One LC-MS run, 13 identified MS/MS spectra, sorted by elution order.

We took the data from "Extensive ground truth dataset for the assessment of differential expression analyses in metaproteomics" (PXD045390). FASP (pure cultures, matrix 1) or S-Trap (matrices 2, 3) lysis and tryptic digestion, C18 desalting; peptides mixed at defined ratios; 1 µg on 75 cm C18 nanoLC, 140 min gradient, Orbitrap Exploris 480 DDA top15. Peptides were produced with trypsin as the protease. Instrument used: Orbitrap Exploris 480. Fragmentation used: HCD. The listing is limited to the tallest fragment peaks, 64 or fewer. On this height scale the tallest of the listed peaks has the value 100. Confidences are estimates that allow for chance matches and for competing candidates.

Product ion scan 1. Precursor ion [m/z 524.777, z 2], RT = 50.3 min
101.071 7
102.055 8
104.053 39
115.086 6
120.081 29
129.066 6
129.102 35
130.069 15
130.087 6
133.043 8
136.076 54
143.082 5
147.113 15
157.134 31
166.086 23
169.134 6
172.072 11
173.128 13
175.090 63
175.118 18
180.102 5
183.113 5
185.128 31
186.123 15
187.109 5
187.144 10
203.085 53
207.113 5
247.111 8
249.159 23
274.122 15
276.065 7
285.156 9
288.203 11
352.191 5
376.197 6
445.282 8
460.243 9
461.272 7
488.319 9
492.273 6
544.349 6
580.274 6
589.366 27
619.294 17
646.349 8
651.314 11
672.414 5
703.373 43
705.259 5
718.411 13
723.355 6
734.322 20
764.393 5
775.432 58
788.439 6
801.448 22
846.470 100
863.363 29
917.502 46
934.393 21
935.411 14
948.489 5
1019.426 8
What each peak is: {"102.055": "imm. E", "104.053": "imm. M", "175.090": "a2", "175.118": "y1", "203.085": "b2", "274.122": "b3", "288.203": "y2", "488.319": "y4", "589.366": "y5", "718.411": "y6", "775.432": "y7", "846.470": "y8", "917.502": "y9"}
ID: MAAGETTVIR
Reliability: 99%
Modified residues: none
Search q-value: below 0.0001
Probably mixed in: LAEDGWNSR, 2+, precursor 524.25. Ions: b2 185.128, y3 376.197, y5 619.294, y6 734.322, y7 863.363

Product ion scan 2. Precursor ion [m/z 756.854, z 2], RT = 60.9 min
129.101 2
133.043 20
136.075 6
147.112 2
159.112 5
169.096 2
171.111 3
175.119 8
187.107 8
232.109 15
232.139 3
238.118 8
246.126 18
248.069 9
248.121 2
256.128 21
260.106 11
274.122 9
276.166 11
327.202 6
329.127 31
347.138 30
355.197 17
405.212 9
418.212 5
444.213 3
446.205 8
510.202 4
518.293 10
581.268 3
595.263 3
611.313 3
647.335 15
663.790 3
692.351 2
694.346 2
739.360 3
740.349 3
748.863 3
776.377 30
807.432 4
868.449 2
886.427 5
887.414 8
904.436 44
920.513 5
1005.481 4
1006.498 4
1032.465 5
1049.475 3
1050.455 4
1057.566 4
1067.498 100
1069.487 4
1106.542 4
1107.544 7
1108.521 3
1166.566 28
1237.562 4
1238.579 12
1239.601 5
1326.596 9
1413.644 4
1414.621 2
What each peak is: {"133.043": "imm. C(cam)", "136.075": "imm. Y", "159.112": "a2", "169.096": "b2-H2O", "175.119": "y1", "187.107": "b2", "232.109": "C(cam)V-CO internal", "248.069": "SC(cam) internal", "260.106": "C(cam)V internal", "276.166": "y2", "329.127": "b3-H2O", "347.138": "b3", "405.212": "y3", "418.212": "a4", "444.213": "y7-NH3^2+", "446.205": "b4", "510.202": "SC(cam)VY internal", "518.293": "y4", "647.335": "y5", "776.377": "y6", "886.427": "y7-H2O", "887.414": "y7-NH3", "904.436": "y7", "1067.498": "y8", "1166.566": "y9", "1326.596": "y10"}
ID: VSC(cam)VYQEEIETR
Reliability: 99%
Modified residues: carbamidomethylation on C3
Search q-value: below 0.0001

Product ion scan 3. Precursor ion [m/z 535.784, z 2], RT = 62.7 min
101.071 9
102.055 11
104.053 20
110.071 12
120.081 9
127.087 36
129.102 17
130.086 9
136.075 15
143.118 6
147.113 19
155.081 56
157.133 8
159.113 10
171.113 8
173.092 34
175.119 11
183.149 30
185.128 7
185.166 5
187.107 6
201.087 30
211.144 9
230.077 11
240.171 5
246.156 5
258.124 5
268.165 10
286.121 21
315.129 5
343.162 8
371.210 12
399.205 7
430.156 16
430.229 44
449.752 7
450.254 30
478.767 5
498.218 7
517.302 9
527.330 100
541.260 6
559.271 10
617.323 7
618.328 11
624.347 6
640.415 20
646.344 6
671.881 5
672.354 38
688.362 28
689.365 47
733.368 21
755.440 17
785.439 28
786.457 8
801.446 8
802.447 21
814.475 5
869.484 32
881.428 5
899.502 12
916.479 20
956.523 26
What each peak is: {"102.055": "imm. E", "104.053": "imm. M", "127.087": "a2", "129.102": "y1-H2O", "130.086": "y1-NH3", "147.113": "y1", "155.081": "b2", "258.124": "a3", "286.121": "b3", "371.210": "a4", "399.205": "b4", "430.229": "y4", "541.260": "y5-H2O", "559.271": "y5", "672.354": "y6", "785.439": "y7", "916.479": "y8"}
ID: GPMIIEPGEK
Reliability: 99%
Modified residues: none
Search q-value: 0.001
Probably mixed in: AENDLPAIAR, 2+, precursor 535.29. Ions: y1 175.119, b2 201.087, y2 246.156, b3 315.129, b4 430.156, y5 527.330, y6 640.415, y7 755.440, y8 869.484

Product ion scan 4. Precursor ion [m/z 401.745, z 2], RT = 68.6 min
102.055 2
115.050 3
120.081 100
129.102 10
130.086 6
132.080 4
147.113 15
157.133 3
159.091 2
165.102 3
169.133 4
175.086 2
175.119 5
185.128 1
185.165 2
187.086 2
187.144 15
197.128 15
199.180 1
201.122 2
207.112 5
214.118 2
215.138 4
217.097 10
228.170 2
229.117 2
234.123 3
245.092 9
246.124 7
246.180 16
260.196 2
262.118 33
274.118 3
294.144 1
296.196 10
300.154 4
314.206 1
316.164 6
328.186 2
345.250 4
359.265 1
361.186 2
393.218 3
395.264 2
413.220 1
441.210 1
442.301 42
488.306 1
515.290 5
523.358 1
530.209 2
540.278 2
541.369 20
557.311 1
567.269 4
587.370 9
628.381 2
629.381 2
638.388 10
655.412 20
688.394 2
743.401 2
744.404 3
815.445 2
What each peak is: {"120.081": "imm. F", "129.102": "y1-H2O", "130.086": "y1-NH3", "147.113": "y1", "169.133": "VP-CO internal", "197.128": "VP internal", "214.118": "NV internal", "228.170": "y2-H2O", "234.123": "a2", "245.092": "b2-NH3", "246.180": "y2", "262.118": "b2", "296.196": "VPV internal", "345.250": "y3", "361.186": "b3", "395.264": "VPVV internal", "441.210": "b4-NH3", "442.301": "y4", "540.278": "b5-NH3", "541.369": "y5", "557.311": "b5", "638.388": "y6-NH3", "655.412": "y6"}
ID: FNVPVVK
Reliability: 99%
Modified residues: none
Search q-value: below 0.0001

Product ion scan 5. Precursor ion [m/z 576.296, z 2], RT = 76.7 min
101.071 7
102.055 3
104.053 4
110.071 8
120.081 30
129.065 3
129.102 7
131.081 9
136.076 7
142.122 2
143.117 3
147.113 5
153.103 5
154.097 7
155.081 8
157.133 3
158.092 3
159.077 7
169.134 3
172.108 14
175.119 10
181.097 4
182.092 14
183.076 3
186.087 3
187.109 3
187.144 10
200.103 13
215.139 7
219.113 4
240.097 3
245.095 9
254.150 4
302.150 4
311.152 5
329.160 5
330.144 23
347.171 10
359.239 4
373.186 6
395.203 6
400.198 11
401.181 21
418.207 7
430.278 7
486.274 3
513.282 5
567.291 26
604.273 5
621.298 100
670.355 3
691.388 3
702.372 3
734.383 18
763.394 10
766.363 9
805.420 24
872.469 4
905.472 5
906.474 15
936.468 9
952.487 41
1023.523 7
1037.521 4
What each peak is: {"101.071": "a1", "102.055": "imm. E", "120.081": "imm. F", "136.076": "imm. Y", "158.092": "y1-NH3", "172.108": "a2", "175.119": "y1", "182.092": "b2-H2O", "183.076": "b2-NH3", "200.103": "b2", "219.113": "AF internal", "302.150": "y5-H2O^2+", "311.152": "y5^2+", "329.160": "b3-H2O", "330.144": "b3-NH3", "347.171": "b3", "395.203": "y3", "400.198": "b4-H2O", "401.181": "b4-NH3", "418.207": "b4", "513.282": "b5-H2O", "567.291": "precursor-H2O^2+", "604.273": "y5-NH3", "621.298": "y5", "734.383": "y6", "805.420": "y7", "952.487": "y8", "1023.523": "y9"}
ID: QAFAIPEGYR
Reliability: 99%
Modified residues: none
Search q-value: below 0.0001

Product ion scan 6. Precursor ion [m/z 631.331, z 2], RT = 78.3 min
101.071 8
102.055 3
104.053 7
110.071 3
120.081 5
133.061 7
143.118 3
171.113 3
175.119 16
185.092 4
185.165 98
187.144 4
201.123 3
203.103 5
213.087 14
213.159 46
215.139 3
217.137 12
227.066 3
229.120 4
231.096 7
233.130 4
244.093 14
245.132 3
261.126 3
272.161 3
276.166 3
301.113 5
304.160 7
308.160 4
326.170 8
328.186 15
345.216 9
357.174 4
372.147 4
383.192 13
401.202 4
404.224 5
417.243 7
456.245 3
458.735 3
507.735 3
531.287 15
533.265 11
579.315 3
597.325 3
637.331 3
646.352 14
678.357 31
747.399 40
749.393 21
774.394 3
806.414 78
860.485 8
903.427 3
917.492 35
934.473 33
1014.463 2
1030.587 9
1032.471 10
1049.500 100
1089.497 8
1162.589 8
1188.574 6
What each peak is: {"101.071": "imm. Q", "102.055": "imm. E", "120.081": "imm. F", "175.119": "y1", "185.165": "a2", "201.123": "LD-CO internal", "213.159": "b2", "229.120": "LD internal", "244.093": "DQ internal", "301.113": "DQG internal", "304.160": "y2", "328.186": "b3", "357.174": "LDQ internal", "417.243": "y3", "456.245": "b4", "458.735": "y8-H2O^2+", "531.287": "y4", "678.357": "y5", "749.393": "y6", "806.414": "y7", "934.473": "y8", "1032.471": "y9-NH3", "1049.500": "y9", "1162.589": "y10"}
ID: VLDQGAFNLER
Reliability: 99%
Modified residues: none
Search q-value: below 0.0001
Probably mixed in: ETLGLTLEQTR, 2+, precursor 630.84. Ions: b2 231.096, y2 276.166, b4 401.202, y3 404.224, y4 533.265, y5 646.352, y6 747.399, y7 860.485, y9 1030.587

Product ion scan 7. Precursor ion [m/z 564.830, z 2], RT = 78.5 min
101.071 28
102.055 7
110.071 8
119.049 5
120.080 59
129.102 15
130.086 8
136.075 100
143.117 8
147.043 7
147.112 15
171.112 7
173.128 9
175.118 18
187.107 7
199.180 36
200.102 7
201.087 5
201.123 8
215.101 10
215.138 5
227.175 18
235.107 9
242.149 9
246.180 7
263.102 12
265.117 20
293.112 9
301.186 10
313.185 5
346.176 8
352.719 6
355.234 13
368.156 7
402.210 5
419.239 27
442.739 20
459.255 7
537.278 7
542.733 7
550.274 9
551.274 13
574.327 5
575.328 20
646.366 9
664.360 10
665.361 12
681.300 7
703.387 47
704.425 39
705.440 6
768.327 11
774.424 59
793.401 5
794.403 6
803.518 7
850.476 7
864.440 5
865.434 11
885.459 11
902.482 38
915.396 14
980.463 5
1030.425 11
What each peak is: {"101.071": "imm. Q", "120.080": "imm. F", "175.118": "y1", "199.180": "a2", "200.102": "AGA internal", "227.175": "b2", "313.185": "LQA internal", "355.234": "b3", "402.210": "y3-NH3", "419.239": "y3", "575.328": "y5", "646.366": "y6", "703.387": "y7", "774.424": "y8", "885.459": "y9-NH3", "902.482": "y9"}
ID: LLQAGAGVPFR
Reliability: 99%
Modified residues: none
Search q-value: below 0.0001

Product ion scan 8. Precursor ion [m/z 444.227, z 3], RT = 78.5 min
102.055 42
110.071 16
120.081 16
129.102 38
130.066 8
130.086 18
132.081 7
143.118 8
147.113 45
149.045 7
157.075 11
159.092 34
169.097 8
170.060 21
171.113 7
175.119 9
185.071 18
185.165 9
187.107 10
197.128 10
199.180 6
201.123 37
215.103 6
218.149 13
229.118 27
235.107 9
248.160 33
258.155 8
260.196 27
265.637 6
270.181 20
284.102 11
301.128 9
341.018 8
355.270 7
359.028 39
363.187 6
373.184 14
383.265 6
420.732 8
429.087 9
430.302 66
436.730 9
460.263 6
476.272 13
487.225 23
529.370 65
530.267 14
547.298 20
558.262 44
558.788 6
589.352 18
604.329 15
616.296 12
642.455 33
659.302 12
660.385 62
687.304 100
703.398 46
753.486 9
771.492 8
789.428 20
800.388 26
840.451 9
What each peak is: {"102.055": "imm. E", "110.071": "imm. H", "120.081": "imm. F", "129.102": "y1-H2O", "130.086": "y1-NH3", "147.113": "y1", "187.107": "a2", "201.123": "y2-NH3", "215.103": "b2", "218.149": "y2", "420.732": "y8^2+", "558.788": "y10^2+", "604.329": "y6", "616.296": "y11^2+", "703.398": "y7", "840.451": "y8"}
ID: VDFEHVADSIAK
Reliability: 99%
Modified residues: none
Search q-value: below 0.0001
Probably mixed in: TRDGGAEIVGLLK, 3+, precursor 443.59. Ions: b2 258.155, y2 260.196, b3 373.184, y4 430.302, b5 487.225, y5 529.370, b6 558.262, y6 642.455, b7 687.304, y7 771.492, b8 800.388

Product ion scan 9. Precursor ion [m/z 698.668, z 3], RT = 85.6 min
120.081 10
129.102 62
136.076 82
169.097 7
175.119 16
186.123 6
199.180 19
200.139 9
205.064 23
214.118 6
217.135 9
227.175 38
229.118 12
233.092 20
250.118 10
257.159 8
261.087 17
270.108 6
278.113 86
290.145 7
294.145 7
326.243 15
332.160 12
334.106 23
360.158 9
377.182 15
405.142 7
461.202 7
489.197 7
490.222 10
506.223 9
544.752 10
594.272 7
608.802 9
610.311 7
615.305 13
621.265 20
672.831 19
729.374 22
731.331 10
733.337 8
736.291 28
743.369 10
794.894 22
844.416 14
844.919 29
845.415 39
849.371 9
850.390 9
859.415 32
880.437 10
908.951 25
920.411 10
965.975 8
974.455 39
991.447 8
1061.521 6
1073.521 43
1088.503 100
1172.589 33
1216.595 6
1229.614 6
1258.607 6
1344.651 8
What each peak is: {"136.076": "imm. Y", "169.097": "PA internal", "175.119": "y1", "186.123": "NV-CO internal", "200.139": "AK internal", "214.118": "NV internal", "229.118": "VE internal", "250.118": "a2", "257.159": "GAK internal", "261.087": "b2-NH3", "278.113": "b2", "290.145": "y2", "360.158": "b3-NH3", "377.182": "b3", "489.197": "b4-NH3", "490.222": "y4", "506.223": "b4", "544.752": "y10^2+", "608.802": "y11^2+", "621.265": "y5", "672.831": "y13^2+", "729.374": "y14^2+", "736.291": "y6", "794.894": "y15^2+", "849.371": "y7", "859.415": "y16^2+", "908.951": "y17^2+", "920.411": "y8", "965.975": "y18^2+", "991.447": "y9", "1088.503": "y10", "1216.595": "y11", "1344.651": "y13"}
ID: YNVEMIGAKPAAIDMAEDR
Reliability: 99%
Modified residues: none
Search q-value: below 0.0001
Probably mixed in: M(ox)GEAPFSVDANLLHSSSEGK, 3+, precursor 697.99. Ions: b2 205.064, b3 334.106, b4 405.142, y6 594.272, y7 731.331, y8 844.416

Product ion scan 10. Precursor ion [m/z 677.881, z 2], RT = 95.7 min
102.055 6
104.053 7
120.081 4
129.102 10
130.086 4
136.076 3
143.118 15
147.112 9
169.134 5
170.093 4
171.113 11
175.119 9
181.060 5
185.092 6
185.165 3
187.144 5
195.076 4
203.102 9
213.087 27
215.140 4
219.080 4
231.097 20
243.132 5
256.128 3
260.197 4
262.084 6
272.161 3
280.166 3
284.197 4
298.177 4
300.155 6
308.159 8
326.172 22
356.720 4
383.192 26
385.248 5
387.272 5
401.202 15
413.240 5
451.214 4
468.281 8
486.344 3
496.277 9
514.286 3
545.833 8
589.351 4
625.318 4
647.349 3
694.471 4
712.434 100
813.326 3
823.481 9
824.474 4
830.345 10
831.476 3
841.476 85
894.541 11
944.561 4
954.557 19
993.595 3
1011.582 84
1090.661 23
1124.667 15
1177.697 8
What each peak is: {"102.055": "a1", "143.118": "IG-CO internal", "171.113": "IG internal", "175.119": "y1", "187.144": "TI-CO internal", "203.102": "a2", "213.087": "b2-H2O", "215.140": "TI internal", "231.097": "b2", "243.132": "IE internal", "272.161": "TIG internal", "284.197": "IGI internal", "300.155": "GIE internal", "326.172": "b3-H2O", "356.720": "y6^2+", "383.192": "b4-H2O", "387.272": "y3", "401.202": "b4", "413.240": "IGIE internal", "486.344": "y4", "496.277": "b5-H2O", "514.286": "b5", "625.318": "b6-H2O", "712.434": "y6", "841.476": "y7", "954.557": "y8", "1011.582": "y9", "1124.667": "y10"}
ID: ETIGIEPEVVIR
Reliability: 99%
Modified residues: none
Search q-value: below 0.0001

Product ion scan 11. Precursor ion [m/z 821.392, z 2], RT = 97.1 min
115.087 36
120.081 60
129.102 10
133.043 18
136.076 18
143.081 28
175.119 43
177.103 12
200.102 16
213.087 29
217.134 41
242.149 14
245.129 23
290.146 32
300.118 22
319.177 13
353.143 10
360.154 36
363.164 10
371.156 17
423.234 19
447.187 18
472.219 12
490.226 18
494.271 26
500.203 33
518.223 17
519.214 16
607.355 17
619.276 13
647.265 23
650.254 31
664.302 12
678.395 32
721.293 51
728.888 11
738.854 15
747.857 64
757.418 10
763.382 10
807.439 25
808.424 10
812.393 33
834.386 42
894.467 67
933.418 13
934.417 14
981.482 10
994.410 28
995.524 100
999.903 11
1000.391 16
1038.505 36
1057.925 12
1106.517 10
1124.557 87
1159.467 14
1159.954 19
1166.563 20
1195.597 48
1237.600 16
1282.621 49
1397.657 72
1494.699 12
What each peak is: {"120.081": "imm. F", "175.119": "y1", "213.087": "PD internal", "217.134": "a2", "245.129": "b2", "300.118": "PDS internal", "360.154": "b3", "371.156": "PDSA internal", "423.234": "y3", "447.187": "b4", "490.226": "a5", "494.271": "y4", "518.223": "b5", "607.355": "y5", "619.276": "a6", "647.265": "b6", "678.395": "y6", "738.854": "y14-H2O^2+", "747.857": "y14^2+", "807.439": "y7", "812.393": "precursor-H2O^2+", "894.467": "y8", "995.524": "y9", "1124.557": "y10", "1195.597": "y11", "1282.621": "y12", "1397.657": "y13", "1494.699": "y14"}
ID: FPDSAETSEALATFR
Reliability: 99%
Modified residues: none
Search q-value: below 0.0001
Probably mixed in: AAGFDWREPGC(cam)SMC(cam)LAMNDDR, 3+, precursor 820.34. Ions: b2 143.081, b3 200.102, y2 290.146, y4 519.214, y5 650.254, y6 721.293, b8 933.418, y8 994.410

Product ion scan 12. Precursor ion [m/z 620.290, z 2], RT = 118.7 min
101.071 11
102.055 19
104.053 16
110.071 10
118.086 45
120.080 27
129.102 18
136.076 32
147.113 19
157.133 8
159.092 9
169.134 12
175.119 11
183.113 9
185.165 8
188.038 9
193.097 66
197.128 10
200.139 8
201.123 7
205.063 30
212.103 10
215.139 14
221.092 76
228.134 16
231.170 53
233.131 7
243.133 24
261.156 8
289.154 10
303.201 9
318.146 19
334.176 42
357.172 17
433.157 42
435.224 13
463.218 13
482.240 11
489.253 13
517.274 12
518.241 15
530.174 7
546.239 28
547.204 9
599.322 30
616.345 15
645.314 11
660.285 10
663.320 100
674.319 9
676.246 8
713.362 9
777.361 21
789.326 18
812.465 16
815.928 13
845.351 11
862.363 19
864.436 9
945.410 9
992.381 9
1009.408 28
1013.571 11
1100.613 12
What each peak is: {"102.055": "imm. E", "104.053": "imm. M", "118.086": "y1", "136.076": "imm. Y", "193.097": "a2", "205.063": "GM(ox) internal", "212.103": "NP internal", "215.139": "IE-CO internal", "221.092": "b2", "231.170": "y2", "243.133": "IE internal", "318.146": "GM(ox)L internal", "334.176": "b3", "433.157": "PMGM(ox) internal", "435.224": "y4", "463.218": "b4", "546.239": "PMGM(ox)L internal", "599.322": "y6-CH4SO", "663.320": "y6", "674.319": "b6", "713.362": "y7-CH4SO", "777.361": "y7", "845.351": "b8-NH3", "945.410": "b9-CH4SO", "992.381": "b9-NH3", "1009.408": "b9"}
ID: GYIENPMGM(ox)LV
Reliability: 98%
Modified residues: oxidation on M9
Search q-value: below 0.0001

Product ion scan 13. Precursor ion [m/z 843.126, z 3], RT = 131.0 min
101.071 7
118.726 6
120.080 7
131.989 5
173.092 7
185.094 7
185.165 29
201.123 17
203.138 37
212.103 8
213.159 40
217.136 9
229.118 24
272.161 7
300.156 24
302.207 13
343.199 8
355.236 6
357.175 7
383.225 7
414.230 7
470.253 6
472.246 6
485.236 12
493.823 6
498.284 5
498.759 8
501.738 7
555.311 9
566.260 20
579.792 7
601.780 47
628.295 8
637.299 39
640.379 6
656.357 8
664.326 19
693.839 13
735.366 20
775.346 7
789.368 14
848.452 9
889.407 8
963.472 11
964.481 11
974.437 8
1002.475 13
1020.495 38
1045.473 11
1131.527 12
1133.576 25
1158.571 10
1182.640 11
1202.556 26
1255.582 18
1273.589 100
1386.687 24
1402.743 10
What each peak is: {"212.103": "b3-H2O", "272.161": "SAL internal", "300.156": "DLA internal", "343.199": "b4", "355.236": "ALGI internal", "357.175": "SPTA internal", "414.230": "b5", "501.738": "y10-H2O^2+", "656.357": "b7", "664.326": "y6", "735.366": "y7", "848.452": "y8", "963.472": "y9", "964.481": "y9 iso1", "1002.475": "y10-H2O", "1020.495": "y10", "1133.576": "y11", "1182.640": "b13", "1402.743": "y14"}
ID: ASALAEISPTALGIVIGDLASATETR
Reliability: 90%
Modified residues: none
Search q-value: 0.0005